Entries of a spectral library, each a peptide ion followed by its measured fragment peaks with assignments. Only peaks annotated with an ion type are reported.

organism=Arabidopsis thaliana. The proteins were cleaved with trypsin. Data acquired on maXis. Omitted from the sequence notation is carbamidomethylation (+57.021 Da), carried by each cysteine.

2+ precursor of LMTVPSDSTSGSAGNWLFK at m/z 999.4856
• 217.135[3] [a2]
• 245.131[5] [b2]
• 294.180[5] [y2]
• 300.172[1] [int WL]
• 328.168[24] [b3-H2O]
• 346.179[26] [b3]
• 407.265[5] [y3]
• 417.252[11] [a4]
• 427.236[51] [b4-H2O]
• 445.247[24] [b4]
• 488.200[2] [int PSDST]
• 542.296[1] [b5]
• 593.343[2] [y4]
• 744.351[3] [b7]
• 764.410[2] [y6]
• 768.362[3] [y15-H2O²⁺]
• 777.365[54] [y15²⁺]
• 826.901[9] [y16²⁺]
• 835.446[2] [y7]
• 877.422[5] [y17²⁺]
• 979.506[4] [y9]
• 990.480[11] [parent-H2O²⁺]
• 1001.454[6] [b10-H2O]
• 1066.534[4] [y10]
• 1167.586[3] [y11]
• 1254.609[8] [y12]
• 1456.658[4] [y14]
• 1535.705[2] [y15-H2O]
• 1553.722[100] [y15]
• 1652.795[2] [y16]
• 1704.781[1] [b17]
• 1753.837[2] [y17]
Estimated confidence: 99%